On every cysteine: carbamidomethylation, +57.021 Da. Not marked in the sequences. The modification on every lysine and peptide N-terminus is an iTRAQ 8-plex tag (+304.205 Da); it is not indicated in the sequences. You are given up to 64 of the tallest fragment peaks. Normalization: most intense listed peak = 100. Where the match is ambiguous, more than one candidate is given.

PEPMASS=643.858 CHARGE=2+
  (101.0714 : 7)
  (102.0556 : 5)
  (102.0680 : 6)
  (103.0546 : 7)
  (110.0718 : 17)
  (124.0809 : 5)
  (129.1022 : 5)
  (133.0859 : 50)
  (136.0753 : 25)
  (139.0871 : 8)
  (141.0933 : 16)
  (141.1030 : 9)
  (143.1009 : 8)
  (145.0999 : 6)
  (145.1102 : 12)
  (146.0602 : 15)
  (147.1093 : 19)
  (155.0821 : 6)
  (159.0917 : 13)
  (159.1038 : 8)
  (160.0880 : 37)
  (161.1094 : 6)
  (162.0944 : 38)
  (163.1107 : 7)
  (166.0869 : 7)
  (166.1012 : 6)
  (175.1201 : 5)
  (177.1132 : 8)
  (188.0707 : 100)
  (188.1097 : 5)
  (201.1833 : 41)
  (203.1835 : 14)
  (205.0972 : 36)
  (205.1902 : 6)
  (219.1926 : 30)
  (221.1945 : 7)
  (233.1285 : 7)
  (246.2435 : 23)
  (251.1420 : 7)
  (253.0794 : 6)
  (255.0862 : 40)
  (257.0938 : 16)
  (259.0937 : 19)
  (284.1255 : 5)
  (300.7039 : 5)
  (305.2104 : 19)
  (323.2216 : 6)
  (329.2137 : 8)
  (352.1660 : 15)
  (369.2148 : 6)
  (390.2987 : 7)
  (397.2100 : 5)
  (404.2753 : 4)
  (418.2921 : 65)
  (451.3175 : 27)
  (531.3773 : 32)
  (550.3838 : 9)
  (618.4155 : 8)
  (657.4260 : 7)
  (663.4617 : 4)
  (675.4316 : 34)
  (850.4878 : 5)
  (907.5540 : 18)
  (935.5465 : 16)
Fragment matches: 205.0972: y1 | 352.1660: y2 | 418.2921: b1 | 531.3773: b2 | 618.4155: b3 | 675.4316: b4 | 935.5465: b6 | 657.4260: b4-H2O | 390.2987: a1 | 907.5540: a6 | 136.0753: imm Y | 159.0917: imm W | 305.2104: tag ion
Possible peptides:
1. LLSGPYFW (0.99)
Mods: only the fixed ones
Molecular formula: C58[13C]7H91N12[15N]O14
Backbone bonds with an ion: 6 of 7
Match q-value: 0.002
Protein: Basement membrane-specific heparan sulfate proteoglycan core protein (HSPG2, P98160)
Observed mass: 1285.701 Da
Peptide ends: one end was not made by the enzyme

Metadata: Organism: Homo sapiens. Conditions of this sample: material: uterosacral ligament connective tissue. The digestion used trypsin. The mass spectrometer used for acquisition was Q Exactive.